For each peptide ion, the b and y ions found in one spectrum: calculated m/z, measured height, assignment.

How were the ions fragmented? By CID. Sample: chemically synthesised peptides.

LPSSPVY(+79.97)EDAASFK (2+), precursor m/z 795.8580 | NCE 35
294.181/5.0 [y2]
298.176/4.0 [b3]
381.213/10.0 [y3]
385.208/10.0 [b4]
452.250/5.0 [y4]
505.697/1.0 [y8++]
523.287/29.0 [y5]
555.231/2.0 [y9++]
581.329/4.0 [b6]
603.758/94.0 [y10++]
638.314/30.0 [y6]
647.274/19.0 [y11++]
690.790/6.0 [y12++]
739.316/100.0 [y13++]
767.357/10.0 [y7]
824.359/2.0 [b7]
953.402/2.0 [b8]
1010.387/16.0 [y8]
1068.429/16.0 [b9]
1109.455/8.0 [y9]
1139.466/2.0 [b10]
1206.508/75.0 [y10]
1210.503/3.0 [b11]
1293.540/17.0 [y11]
1297.535/1.0 [b12]
1380.572/20.0 [y12]
1444.603/1.0 [b13]

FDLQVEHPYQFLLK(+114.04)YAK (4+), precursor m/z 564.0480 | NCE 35
191.110/2.0 [y3++]
218.150/3.0 [y2]
263.103/13.0 [b2]
283.845/1.0 [y6+++]
312.179/3.0 [y4++]
368.721/10.0 [y5++]
376.187/3.0 [b3]
381.213/16.0 [y3]
425.263/3.0 [y6++]
435.211/2.0 [b7++]
462.259/3.0 [y10+++]
498.797/5.0 [y7++]
504.245/2.0 [b4]
507.945/8.0 [y11+++]
550.959/8.0 [y12+++]
583.982/9.0 [y13+++]
603.314/2.0 [b5]
623.351/31.0 [y4]
624.993/4.0 [b14+++]
626.668/19.0 [y14+++]
629.299/22.0 [b10++]
664.363/69.0 [y15+++]
679.347/3.0 [b15+++]
692.885/6.0 [y10++]
702.833/100.0 [b11++]
732.356/3.0 [b6]
736.435/42.0 [y5]
759.375/11.0 [b12++]
761.414/4.0 [y11++]
815.917/8.0 [b13++]
825.936/4.0 [y12++]
849.519/4.0 [y6]
869.415/1.0 [b7]
875.470/14.0 [y13++]
939.499/4.0 [y14++]
996.588/3.0 [y7]
1257.590/2.0 [b10]

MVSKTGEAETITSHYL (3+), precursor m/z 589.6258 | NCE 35
216.616/3.0 [y3++]
231.116/9.0 [b2]
260.132/2.0 [y4++]
295.165/6.0 [y2]
302.660/1.0 [b6++]
310.656/3.0 [y5++]
318.148/2.0 [b3]
367.181/6.0 [b7++]
402.700/2.0 [b8++]
417.721/13.0 [y7++]
432.224/11.0 [y3]
446.243/6.0 [b4]
467.221/24.0 [b9++]
482.243/7.0 [y8++]
517.761/40.0 [y9++]
519.256/32.0 [y4]
547.291/12.0 [b5]
574.287/40.0 [b11++]
582.283/4.0 [y10++]
604.312/3.0 [b6]
610.793/3.0 [y11++]
620.304/68.0 [y5]
624.811/14.0 [b12++]
661.317/4.0 [y12++]
668.327/8.0 [b13++]
725.365/3.0 [y13++]
733.355/24.0 [b7]
736.856/23.0 [b14++]
768.881/100.0 [y14++]
804.392/11.0 [b8]
818.415/81.0 [y15++]
834.436/17.0 [y7]
933.435/11.0 [b9]
963.478/1.0 [y8]
1034.482/7.0 [b10]